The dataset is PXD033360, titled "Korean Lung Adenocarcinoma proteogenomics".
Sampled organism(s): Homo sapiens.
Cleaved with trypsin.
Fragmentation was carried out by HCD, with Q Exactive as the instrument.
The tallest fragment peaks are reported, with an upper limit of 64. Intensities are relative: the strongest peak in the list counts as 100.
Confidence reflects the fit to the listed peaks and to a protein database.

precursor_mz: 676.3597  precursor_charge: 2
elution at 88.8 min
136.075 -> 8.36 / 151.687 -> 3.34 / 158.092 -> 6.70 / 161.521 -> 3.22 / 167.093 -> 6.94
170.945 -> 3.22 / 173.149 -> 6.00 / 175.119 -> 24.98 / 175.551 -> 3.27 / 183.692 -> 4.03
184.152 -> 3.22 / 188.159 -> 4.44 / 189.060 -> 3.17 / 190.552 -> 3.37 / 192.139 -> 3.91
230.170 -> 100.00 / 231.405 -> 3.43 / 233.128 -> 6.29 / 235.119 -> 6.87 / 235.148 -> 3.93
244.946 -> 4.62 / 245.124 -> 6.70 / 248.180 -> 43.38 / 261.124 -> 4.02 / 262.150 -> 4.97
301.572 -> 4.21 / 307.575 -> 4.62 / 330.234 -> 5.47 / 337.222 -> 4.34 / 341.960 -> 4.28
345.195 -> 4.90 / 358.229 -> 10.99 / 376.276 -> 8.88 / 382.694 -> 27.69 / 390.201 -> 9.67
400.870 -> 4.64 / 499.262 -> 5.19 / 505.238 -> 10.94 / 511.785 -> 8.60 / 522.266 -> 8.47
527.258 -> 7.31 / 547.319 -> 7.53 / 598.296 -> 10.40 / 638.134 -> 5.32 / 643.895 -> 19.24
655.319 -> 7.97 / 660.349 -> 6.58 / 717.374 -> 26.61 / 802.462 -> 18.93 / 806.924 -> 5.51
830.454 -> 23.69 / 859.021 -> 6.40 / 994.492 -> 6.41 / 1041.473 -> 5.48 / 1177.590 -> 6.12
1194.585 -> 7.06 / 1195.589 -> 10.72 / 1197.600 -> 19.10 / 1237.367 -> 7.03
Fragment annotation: y1 +R = 175.119, y2 +S = 262.150, y4 +PY = 522.266, y9 = 994.492, b1 +[TMT6plex]-Q = 358.229, b4 +NST = 660.349, b5 +G = 717.374, b6 +I = 830.454, y1-NH3 = 158.092, y2-NH3 = 245.124, y4-NH3 = 505.238, a1 = 330.234, a6 = 802.462, immonium Y = 136.075, whole tag = 230.170
Top candidate: [TMT6plex]-QNSTGIPYSR (prob. 0.99)
Chemical formula: C55[13C]4H95N16[15N]O19
Monoisotopic mass: 1350.7095 Da
Intensity explained: 45%
Backbone bonds with an ion: 6 of 9
Protein match: Solute carrier family 2, facilitated glucose transporter member 10 (SLC2A10, O95528)
Measured neutral mass: 1350.705 Da